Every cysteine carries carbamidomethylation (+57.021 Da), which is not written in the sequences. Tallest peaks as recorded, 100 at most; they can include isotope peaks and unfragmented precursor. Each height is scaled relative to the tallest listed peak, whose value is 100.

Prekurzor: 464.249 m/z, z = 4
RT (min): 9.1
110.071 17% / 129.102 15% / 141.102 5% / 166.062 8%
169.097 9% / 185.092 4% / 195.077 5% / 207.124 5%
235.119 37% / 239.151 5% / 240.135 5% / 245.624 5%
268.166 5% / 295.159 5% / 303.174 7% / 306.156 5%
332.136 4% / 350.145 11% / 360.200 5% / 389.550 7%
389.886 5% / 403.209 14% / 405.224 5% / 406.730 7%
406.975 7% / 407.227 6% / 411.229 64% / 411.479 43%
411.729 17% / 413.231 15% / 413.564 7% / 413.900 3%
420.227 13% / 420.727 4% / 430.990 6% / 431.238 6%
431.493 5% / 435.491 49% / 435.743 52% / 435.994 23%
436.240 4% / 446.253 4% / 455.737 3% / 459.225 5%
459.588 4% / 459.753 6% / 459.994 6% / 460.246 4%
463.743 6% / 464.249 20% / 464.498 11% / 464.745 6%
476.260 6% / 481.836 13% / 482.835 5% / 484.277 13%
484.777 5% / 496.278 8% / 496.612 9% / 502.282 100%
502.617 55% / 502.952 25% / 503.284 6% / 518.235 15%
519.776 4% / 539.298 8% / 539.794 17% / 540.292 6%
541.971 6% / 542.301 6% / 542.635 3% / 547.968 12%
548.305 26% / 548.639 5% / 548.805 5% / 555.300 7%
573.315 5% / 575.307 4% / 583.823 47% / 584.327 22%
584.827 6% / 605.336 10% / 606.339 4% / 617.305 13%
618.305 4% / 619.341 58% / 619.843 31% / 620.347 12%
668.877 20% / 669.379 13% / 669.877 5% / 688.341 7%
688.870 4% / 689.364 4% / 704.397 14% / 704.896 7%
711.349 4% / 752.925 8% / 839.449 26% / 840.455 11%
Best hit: DPHPAVAAQKPHSNTRK
Conf.: 0.99
Chemical formula: C79H128N28O24
Calculated mass: 1852.9656 Da
Explained intensity: 86%
Neutral mass: 1852.967 Da
Stretches of unproven order: P11-H12, S13-K17
Fragment ions: 110.071 (immonium H), 129.102 (y1-H2O), 141.102 (PA-CO internal), 169.097 (PA internal), 185.092 (a2), 195.077 (b2-H2O), 207.124 (PH-CO internal), 235.119 (PH internal), 268.166 (PAV internal), 303.174 (y5 2+), 306.156 (HPA internal), 332.136 (b3-H2O), 350.145 (b3), 389.550 (y10 3+), 389.886 (y10 3+ isotope), 403.209 (PHPA internal), 405.224 (HPAV internal), 411.229 (y15 4+), 411.479 (y15 4+ isotope), 411.729 (y15 4+ 2nd isotope), 413.231 (y11 3+), 413.564 (y11 3+ isotope), 413.900 (y11 3+ 2nd isotope), 420.227 (y7 2+), 420.727 (y7 2+ isotope), 435.491 (y16 4+), 435.743 (y16 4+ isotope), 435.994 (y16 4+ 2nd isotope), 436.240 (y16 4+ 3rd isotope), 446.253 (y12 3+), 459.994 (p-NH3 4+), 460.246 (p-NH3 4+ isotope), 464.249 (p 4+), 464.498 (p 4+ isotope), 464.745 (p 4+ 2nd isotope), 484.277 (y8 2+), 484.777 (y8 2+ isotope), 502.282 (y14 3+), 502.617 (y14 3+ isotope), 502.952 (y14 3+ 2nd isotope), 503.284 (y14 3+ 3rd isotope), 518.235 (b5), 539.298 (y9-H2O 2+), 539.794 (y9-NH3 2+), 540.292 (y9-NH3 2+ isotope), 547.968 (y15 3+), 548.305 (y9 2+), 548.805 (y9 2+ isotope), 573.315 (PHPAVA internal), 575.307 (y10-NH3 2+), 583.823 (y10 2+), 584.327 (y10 2+ isotope), 584.827 (y10 2+ 2nd isotope), 605.336 (y5), 606.339 (y5 isotope), 617.305 (b6), 618.305 (b6 isotope), 619.341 (y11 2+), 619.843 (y11 2+ isotope), 620.347 (y11 2+ 2nd isotope), 668.877 (y12 2+), 669.379 (y12 2+ isotope), 669.877 (y12 2+ 2nd isotope), 688.341 (b7), 704.397 (y13 2+), 704.896 (y13 2+ isotope), 752.925 (y14 2+), 839.449 (y7), 840.455 (y7 isotope)

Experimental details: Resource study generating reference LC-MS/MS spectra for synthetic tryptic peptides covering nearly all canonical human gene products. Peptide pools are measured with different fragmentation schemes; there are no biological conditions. Recorded for this sample: run type: standard. Note that fragmentation was by HCD. Origin: chemical peptide synthesis.